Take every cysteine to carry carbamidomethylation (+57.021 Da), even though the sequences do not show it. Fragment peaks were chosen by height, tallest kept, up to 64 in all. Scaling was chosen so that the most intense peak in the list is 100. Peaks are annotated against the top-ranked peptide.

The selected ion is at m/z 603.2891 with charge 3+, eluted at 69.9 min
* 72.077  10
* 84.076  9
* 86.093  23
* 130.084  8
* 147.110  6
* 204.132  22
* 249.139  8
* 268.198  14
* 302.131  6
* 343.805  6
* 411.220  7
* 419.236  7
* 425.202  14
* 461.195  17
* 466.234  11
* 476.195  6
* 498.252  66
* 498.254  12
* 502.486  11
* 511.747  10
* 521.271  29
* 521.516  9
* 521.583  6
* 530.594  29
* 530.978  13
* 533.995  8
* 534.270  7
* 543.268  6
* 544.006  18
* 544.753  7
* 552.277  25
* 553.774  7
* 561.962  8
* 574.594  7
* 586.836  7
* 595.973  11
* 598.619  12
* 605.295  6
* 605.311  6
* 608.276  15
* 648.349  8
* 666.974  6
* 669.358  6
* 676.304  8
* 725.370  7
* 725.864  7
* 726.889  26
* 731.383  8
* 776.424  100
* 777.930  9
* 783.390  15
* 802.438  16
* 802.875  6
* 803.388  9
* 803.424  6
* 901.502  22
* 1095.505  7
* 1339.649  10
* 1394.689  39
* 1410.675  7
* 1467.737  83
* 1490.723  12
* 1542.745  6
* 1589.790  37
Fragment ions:
y1 +K: 147.110
y2 +G: 204.132
y7: 731.383
y8 +A: 802.438
y9 +V: 901.502
y14: 1490.723
y15 +V: 1589.790
b15^2+: 802.875
y3-17: 302.131
y5-18: 543.268
Interpretation: SMVDSIHVVAAVIEDGK, carrying a calcium ion in place of two protons (+37.947 Da) at an undetermined site
Certainty: about even

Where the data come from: The sample was sourced from Cuniculiplasma divulgatum. Sample details: strain: S5 (JCM 30642T); material: cells; medium: modified DSMZ medium 88. The digesting enzyme was trypsin.